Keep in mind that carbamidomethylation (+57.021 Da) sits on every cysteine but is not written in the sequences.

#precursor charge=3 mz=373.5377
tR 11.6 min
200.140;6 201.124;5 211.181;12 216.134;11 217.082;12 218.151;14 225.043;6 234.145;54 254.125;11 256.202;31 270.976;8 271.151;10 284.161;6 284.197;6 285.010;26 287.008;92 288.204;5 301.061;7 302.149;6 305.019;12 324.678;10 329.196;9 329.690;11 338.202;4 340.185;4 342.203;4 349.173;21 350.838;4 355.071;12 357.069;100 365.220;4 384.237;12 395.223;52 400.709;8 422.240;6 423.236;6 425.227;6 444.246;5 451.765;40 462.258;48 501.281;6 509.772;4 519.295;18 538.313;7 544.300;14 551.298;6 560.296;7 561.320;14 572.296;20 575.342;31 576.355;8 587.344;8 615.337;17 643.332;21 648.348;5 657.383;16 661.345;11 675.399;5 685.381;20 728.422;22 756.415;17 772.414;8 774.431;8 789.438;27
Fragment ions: 200.140 [y_2-H2O], 201.124 [y_2-NH3], 217.082 [b_2], 218.151 [y_2], 302.149 [int PGF], 329.690 [y_6-NH3²⁺], 338.202 [y_6²⁺], 365.220 [y_3], 384.237 [int INR], 395.223 [y_7²⁺], 422.240 [y_4], 425.227 [int NRPG], 451.765 [y_8²⁺], 519.295 [y_5], 675.399 [y_6], 772.414 [y_7-NH3], 789.438 [y_7]
Likeliest peptide: DTINRPGFAK - 99%
PTMs: none; Intensity explained: 23%; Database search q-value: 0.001; Residues the ladder does not order: D1-T2, A9-K10

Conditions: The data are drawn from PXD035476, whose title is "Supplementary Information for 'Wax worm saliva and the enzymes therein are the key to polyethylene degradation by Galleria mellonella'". organism=Galleria mellonella. Recorded for this sample: material: saliva; time: larva; medium: beeswax. For digestion, trypsin was used. Instrument for these spectra: Q Exactive HF.